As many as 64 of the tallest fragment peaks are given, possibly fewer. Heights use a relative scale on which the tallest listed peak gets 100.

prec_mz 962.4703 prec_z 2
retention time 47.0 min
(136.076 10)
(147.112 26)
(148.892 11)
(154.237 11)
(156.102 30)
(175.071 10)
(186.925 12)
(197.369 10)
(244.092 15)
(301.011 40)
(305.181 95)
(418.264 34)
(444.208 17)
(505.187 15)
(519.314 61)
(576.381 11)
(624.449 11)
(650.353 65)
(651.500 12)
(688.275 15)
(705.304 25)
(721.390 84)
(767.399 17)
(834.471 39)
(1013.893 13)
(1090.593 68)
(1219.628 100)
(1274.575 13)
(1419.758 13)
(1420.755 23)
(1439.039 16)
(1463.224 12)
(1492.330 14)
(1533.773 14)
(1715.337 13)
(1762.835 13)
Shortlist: {"SSSENK(+72.02)EQQLAMTLSAK": 0.45, "SSSENK(+72.02)EQQLAMTISAK": 0.45}
The sequence fits with Ile and with Leu.
Annotated peaks (top candidate): 147.112 y1; 305.181 y3; 418.264 y4; 519.314 y5; 650.353 y6; 721.390 y7; 834.471 y8; 1090.593 y10; 1219.628 y11; 1419.758 y12; 767.399 y13^2; 175.071 b2; 505.187 b5; 705.304 b6; 1274.575 b11; 244.092 b3-H2O; 688.275 b6-NH3; 444.208 int(ENK(+72.02))

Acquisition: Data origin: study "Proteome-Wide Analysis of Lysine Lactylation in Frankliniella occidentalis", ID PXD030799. Sample source (organism): Frankliniella sp. BIOUG14947-G11. Sample details: material: whole insect; extract: anti-lactyllysine immunoaffinity enrichment. enzyme=trypsin. The measurements used Q Exactive HF as the mass spectrometer and HCD for fragmentation.